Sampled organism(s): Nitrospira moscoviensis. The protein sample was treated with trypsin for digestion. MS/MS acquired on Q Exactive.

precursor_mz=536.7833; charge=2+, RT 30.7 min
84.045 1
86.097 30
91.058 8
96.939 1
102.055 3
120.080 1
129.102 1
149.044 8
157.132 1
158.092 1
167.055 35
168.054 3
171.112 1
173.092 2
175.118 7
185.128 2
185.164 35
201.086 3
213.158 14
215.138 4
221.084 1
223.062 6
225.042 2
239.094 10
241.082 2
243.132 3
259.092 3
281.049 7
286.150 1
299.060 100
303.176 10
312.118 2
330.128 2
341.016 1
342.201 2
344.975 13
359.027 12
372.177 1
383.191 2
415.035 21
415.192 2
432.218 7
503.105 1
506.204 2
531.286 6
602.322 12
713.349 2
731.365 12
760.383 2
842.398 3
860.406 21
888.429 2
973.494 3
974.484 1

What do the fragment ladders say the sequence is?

The precursor ion at m/z 536.7833 carries charge 2+, so its neutral mass is 1071.552 Da.

y-ion series, C-terminus onward, starting at 19.018 (water plus a proton):
y1 175.118: +156.100 = R
y? 303.176: +128.058 = a gap that could be Q, or A + G
y? 432.218: +129.042 = E
y? 531.286: +99.068 = V
y? 602.322: +71.036 = A
y? 731.365: +129.043 = E
y? 860.406: +129.041 = E
y? 973.494: +113.088 = L/I
How far from the last y ion to MH+? 99.07 = V

b series (read from the N-terminus; start 1.007, a proton):
b2 213.158: +212.151 = a gap that could be L/I + V
b3 342.201: +129.043 = E

From these steps alone: VLEEAVE[gap 128.058]R. Mass does not tell L from I, so L stands for either.

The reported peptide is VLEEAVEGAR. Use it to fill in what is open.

- GA: calculated 128.059, observed 128.058
The whole peptide comes to 1071.556 Da, against 1071.552 measured.

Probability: 99%
Annotated peaks:
| m/z | ion |
|---|---|
| 185.164 | a2 |
| 86.097 | L/I immonium |
| 860.406 | y8 |
| 213.158 | b2 |
| 731.365 | y7 |
| 602.322 | y6 |
| 303.176 | y3 |
| 432.218 | y4 |
| 175.118 | y1 |
| 531.286 | y5 |
| 842.398 | y8-H2O |
| 973.494 | y9 |
| 102.055 | E immonium |
| 330.128 | int EEA |
| 312.118 | int EEA-H2O |
| 713.349 | y7-H2O |
| 342.201 | b3 |
| 415.192 | y4-NH3 |
| 286.150 | y3-NH3 |
| 84.045 | E-H2O immonium |
| 158.092 | y1-NH3 |
| 372.177 | int LEE |